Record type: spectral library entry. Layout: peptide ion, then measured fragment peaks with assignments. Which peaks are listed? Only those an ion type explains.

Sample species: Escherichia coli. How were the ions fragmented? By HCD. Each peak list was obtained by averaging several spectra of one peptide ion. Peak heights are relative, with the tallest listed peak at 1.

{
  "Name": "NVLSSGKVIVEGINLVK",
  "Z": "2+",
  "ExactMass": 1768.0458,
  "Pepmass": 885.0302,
  "peaks": [[1442.868, 0.44, "y14"], [1355.836, 0.26, "y13"], [1268.796, 0.25, "y12"], [1083.683, 0.43, "y10"], [984.625, 0.46, "y9"], [876.532, 0.23, "precursor-NH3++"], [871.537, 0.28, "y8"], [785.457, 0.27, "b8"], [778.478, 0.33, "y15++"], [772.459, 0.22, "y7"], [643.422, 0.25, "y6"], [246.182, 0.22, "y2"], [214.120, 1.00, "b2"], [186.125, 0.89, "a2"], [147.114, 0.28, "y1"], [129.103, 0.42, "y1-H2O"]]
}
Match probability: 99%

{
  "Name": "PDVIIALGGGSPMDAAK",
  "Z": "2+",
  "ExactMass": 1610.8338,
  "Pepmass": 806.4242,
  "peaks": [[1300.692, 0.08, "y14"], [1187.607, 0.29, "y13"], [1074.524, 0.49, "y12"], [1003.487, 0.35, "y11"], [890.403, 0.71, "y10"], [833.381, 0.19, "y9"], [776.360, 0.08, "y8"], [632.307, 0.23, "y6"], [609.360, 0.32, "b6"], [581.365, 0.10, "a6"], [538.324, 0.17, "b5"], [510.328, 0.09, "a5"], [425.239, 0.56, "b4"], [404.214, 0.10, "y4"], [397.244, 0.24, "a4"], [386.203, 0.07, "y4-H2O"], [312.155, 1.00, "b3"], [289.187, 0.07, "y3"], [284.160, 0.11, "a3"], [242.150, 0.21, "internal ALG"], [213.087, 0.54, "b2"], [201.123, 0.08, "y2-NH3"], [185.092, 0.07, "a2"]]
}
Match probability: 99%

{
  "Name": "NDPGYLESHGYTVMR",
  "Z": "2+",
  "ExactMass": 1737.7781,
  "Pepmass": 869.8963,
  "peaks": [[1509.714, 0.08, "y13"], [1412.662, 0.08, "y12"], [1355.650, 0.06, "y11"], [1192.579, 0.27, "y10"], [1079.494, 0.33, "y9"], [950.451, 0.33, "y8"], [863.419, 0.20, "y7"], [861.390, 0.08, "precursor-NH3++"], [755.362, 1.00, "y13++"], [746.856, 0.09, "y13-H2O++ 13C"], [746.356, 0.08, "y13-H2O++"], [726.361, 0.27, "y6"], [706.836, 0.06, "y12++"], [678.323, 0.06, "y11++"], [669.338, 0.05, "y5"], [660.299, 0.05, "b6"], [560.273, 0.08, "internal PGYLE"], [547.214, 0.09, "b5"], [506.278, 0.07, "y4"], [431.230, 0.07, "internal PGYL"], [384.151, 0.07, "b4"], [367.125, 0.06, "b4-NH3"], [318.145, 0.22, "internal PGY"], [306.159, 0.05, "y2"], [230.077, 0.12, "b2"], [175.119, 0.15, "y1"], [155.082, 0.12, "internal PG"], [136.077, 0.11, "Y immonium"]]
}
Match probability: 99%

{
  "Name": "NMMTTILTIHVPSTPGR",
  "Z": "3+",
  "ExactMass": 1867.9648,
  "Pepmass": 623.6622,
  "peaks": [[1177.669, 0.14, "y11"], [1064.587, 0.22, "y10"], [963.538, 0.14, "y9"], [850.454, 0.44, "y8"], [812.451, 0.06, "y15++"], [746.929, 0.05, "y14++"], [713.394, 0.26, "y7"], [614.326, 1.00, "y6"], [589.339, 0.06, "y11++"], [425.732, 0.05, "y8++"], [377.132, 0.11, "b3"], [352.198, 0.06, "internal TIH"], [329.194, 0.08, "y3"], [312.167, 0.06, "y3-NH3"], [246.091, 0.25, "b2"], [237.135, 0.08, "internal HV"], [229.064, 0.06, "b2-NH3"], [218.096, 0.45, "a2"], [209.140, 0.06, "internal HV-CO"], [199.108, 0.05, "internal TP"], [175.119, 0.05, "y1"], [171.113, 0.08, "internal TP-CO"], [110.072, 0.16, "H immonium"], [104.053, 0.17, "M immonium"]]
}
Match probability: 99%